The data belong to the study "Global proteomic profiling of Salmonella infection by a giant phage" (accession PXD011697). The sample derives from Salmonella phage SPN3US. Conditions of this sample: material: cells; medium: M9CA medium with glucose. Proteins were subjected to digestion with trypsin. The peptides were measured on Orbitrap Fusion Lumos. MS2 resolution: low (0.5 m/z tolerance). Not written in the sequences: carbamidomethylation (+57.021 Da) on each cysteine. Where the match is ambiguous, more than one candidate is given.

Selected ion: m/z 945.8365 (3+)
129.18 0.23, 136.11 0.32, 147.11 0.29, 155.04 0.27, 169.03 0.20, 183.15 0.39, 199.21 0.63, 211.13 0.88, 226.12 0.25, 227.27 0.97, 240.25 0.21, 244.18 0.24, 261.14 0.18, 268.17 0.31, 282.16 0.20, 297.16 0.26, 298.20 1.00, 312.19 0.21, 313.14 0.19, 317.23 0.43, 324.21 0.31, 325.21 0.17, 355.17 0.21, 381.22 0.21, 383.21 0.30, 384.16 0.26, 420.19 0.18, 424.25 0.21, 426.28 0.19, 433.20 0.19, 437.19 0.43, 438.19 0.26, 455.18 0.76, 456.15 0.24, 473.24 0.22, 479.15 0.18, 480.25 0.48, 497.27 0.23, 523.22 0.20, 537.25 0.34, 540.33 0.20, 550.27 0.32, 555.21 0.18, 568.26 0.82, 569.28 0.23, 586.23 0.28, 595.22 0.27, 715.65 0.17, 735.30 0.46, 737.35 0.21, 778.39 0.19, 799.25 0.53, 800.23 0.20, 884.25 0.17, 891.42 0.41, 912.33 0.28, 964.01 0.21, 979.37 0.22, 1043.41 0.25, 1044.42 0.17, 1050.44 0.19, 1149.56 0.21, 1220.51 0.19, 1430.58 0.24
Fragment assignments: 136.11 -> imm(Y) | 147.11 -> y1 | 226.12 -> b3-H2O | 244.18 -> b3 | 297.16 -> b4-H2O | 298.20 -> y5^2+ | 317.23 -> y3 | 455.18 -> b6-H2O or b10^2+ | 473.24 -> b6 | 480.25 -> y4 | 568.26 -> b7-H2O | 569.28 -> b7-H2O isotope | 586.23 -> b7 | 595.22 -> y5 | 778.39 -> b9-H2O | 799.25 -> y7 | 800.23 -> y7 isotope | 891.42 -> b10-H2O | 912.33 -> y8 | 964.01 -> y18^2+ | 1043.41 -> y9 | 1044.42 -> y9 isotope
Assignment: AATAGTIPLIPGISTVSELMLGM[Oxidation]DYGLK 90%
Elemental formula: C126H211N29O40S2 | Theoretical neutral mass: 2834.4810 Da | Error: +2.4 ppm | Intensity explained: 41% | Cleavages seen: 11 of 27 | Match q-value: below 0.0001 | Order not shown by the fragments: A1-T3, A4-T6, P8-I10, P11-L19, G22-M23, G26-L27